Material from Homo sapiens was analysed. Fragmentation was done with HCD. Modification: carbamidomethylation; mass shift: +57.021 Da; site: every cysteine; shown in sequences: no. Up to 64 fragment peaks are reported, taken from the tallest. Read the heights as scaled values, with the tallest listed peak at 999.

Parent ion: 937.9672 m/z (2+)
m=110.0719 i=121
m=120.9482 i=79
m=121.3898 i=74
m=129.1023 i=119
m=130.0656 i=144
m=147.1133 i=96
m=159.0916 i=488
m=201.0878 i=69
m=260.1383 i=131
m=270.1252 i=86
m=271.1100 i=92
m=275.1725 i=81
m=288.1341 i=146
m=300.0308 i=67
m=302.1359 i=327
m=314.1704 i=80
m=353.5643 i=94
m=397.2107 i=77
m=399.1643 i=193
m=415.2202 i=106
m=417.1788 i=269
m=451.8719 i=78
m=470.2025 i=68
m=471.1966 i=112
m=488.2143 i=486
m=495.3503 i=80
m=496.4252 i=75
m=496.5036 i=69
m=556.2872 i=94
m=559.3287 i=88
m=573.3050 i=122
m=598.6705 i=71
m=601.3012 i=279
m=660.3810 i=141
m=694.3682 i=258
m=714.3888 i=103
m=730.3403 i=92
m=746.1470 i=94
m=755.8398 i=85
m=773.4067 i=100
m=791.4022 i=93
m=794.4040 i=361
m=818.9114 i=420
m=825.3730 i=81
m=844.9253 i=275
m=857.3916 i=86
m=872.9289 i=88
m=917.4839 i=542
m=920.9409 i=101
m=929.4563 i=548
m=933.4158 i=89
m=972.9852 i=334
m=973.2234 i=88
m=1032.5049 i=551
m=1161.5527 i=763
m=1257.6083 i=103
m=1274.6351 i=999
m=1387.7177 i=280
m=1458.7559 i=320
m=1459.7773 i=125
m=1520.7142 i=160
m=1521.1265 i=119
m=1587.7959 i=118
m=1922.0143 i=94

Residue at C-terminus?
It is lysine (K).

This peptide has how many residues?
15 residues long.

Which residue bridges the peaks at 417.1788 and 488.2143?
With a residue mass of 71.0371, alanine (A) matches the gap of 71.0355.

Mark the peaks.
147.1133 [y1 +K] | 275.1725 [y2 +Q] | 559.3287 [y4 +QR] | 660.3810 [y5 +T] | 917.4839 [y7 +EQ] | 1032.5049 [y8 +D] | 1161.5527 [y9 +E] | 1274.6351 [y10 +L] | 1387.7177 [y11 +I] | 694.3682 [y11 2+] | 1458.7559 [y12 +A] | 1587.7959 [y13 +E] | 794.4040 [y13 2+] | 844.9253 [y14 2+ +T] | 288.1341 [b2 +WT] | 417.1788 [b3 +E] | 488.2143 [b4 +A] | 601.3012 [b5 +I] | 714.3888 [b6 +L] | 129.1023 [y1-H2O] | 1257.6083 [y10-NH3] | 270.1252 [b2-H2O] | 399.1643 [b3-H2O] | 470.2025 [b4-H2O] | 260.1383 [a2] | 573.3050 [a5] | 929.4563 [precursor-NH3 2+] | 201.0878 [int(EA)] | 302.1359 [int(TEA)] | 314.1704 [int(EAI)] | 415.2202 [int(TEAI)] | 159.0916 [immonium W]

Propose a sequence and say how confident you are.
WTEAILEDEQTQRQK
Confidence in the match: high

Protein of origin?
Ribosome-binding protein 1 (RRBP1, Q9P2E9), residues 1296 to 1310.

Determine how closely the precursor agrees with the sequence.
The computed m/z is 937.9658; the error is therefore +1.5 ppm.

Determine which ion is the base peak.
m/z 1274.6351: y10, the last 10 residues (LEDEQTQRQK), charge 1+.